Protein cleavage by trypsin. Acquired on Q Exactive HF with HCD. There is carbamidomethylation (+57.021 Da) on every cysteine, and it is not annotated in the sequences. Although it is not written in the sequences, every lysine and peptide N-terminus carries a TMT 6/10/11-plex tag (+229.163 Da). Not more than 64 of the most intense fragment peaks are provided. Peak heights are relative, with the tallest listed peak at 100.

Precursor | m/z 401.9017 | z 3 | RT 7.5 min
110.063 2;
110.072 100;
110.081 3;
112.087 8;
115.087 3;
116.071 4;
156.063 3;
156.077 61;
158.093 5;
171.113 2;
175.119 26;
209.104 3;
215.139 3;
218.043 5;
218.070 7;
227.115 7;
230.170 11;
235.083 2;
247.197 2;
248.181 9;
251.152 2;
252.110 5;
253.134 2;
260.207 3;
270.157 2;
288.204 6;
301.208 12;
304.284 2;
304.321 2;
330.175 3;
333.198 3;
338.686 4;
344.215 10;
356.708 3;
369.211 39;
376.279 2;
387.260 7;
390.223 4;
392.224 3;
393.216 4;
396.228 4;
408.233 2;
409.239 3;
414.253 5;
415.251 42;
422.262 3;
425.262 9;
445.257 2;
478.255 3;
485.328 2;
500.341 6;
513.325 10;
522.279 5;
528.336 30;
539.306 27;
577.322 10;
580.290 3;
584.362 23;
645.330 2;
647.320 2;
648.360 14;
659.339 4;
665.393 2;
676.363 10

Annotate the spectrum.
* 175.119 = y1 +R
* 288.204 = y2 +I
* 425.262 = y3 +H
* 539.306 = y4 +N
* 270.157 = y4 2+
* 676.363 = y5 +H
* 338.686 = y5 2+
* 344.215 = b1 +N
* 415.251 = b2 +A
* 528.336 = b3 +I
* 665.393 = b4 +H
* 333.198 = b4 2+
* 390.223 = b5 2+ +N
* 158.093 = y1-NH3
* 408.233 = y3-NH3
* 522.279 = y4-NH3
* 659.339 = y5-NH3
* 330.175 = y5-NH3 2+
* 387.260 = a2
* 500.341 = a3
* 396.228 = precursor-NH3 3+
* 251.152 = internal IH
* 252.110 = internal HN
* 110.072 = immonium H
* 112.087 = immonium R-NH3
* 230.170 = tag ion

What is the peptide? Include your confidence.
NAIHNHIR
Match confidence: high
Not ruled out: -

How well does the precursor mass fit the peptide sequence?
The expected m/z is 401.9018, making the error -0.2 ppm.

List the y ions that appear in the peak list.
y1, y2, y3, y4 and y5.